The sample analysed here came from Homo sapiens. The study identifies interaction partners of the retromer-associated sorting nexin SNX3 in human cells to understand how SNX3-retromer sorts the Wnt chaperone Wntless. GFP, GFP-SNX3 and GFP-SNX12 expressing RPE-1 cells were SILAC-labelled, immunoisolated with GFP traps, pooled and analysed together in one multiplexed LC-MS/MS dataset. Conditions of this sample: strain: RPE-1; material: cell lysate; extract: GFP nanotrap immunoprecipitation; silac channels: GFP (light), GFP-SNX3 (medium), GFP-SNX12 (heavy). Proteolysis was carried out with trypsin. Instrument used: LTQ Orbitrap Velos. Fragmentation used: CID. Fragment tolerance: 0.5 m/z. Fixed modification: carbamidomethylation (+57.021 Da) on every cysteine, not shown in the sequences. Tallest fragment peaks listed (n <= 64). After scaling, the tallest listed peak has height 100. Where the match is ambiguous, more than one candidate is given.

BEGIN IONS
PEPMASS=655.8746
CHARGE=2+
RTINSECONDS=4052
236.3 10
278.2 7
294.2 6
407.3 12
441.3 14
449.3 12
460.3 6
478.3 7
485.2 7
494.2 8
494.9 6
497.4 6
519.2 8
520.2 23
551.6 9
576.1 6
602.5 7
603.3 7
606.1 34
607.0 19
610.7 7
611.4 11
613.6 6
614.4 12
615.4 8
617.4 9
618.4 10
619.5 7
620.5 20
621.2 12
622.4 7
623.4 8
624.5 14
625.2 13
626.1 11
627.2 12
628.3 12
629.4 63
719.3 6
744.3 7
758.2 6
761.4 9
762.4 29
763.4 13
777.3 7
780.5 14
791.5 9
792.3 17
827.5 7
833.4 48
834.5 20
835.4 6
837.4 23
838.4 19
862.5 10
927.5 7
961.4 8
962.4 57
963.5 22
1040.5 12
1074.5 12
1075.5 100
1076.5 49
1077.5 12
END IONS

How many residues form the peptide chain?
Peptide length = 11 residues.

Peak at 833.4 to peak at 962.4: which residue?
It works out to 129.0, which fits glutamate (E) (residue mass 129.0).

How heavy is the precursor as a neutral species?
M = (m/z − 1.00728) × 2 = 1309.735 Da.

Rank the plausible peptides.
VK(+8.01)LEAEIATYR(+10.01)
ID confidence: confident

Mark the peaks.
y3 = 449.3, b4-18 = 460.3, b4 = 478.3, y4 = 520.2, y10^2 = 606.1, y6-18 = 744.3, y6 = 762.4, y6+i = 763.4, b7 = 791.5, y7 = 833.4, y7+i = 834.5, b8 = 862.5, y8 = 962.4, y9 = 1075.5, y9+i = 1076.5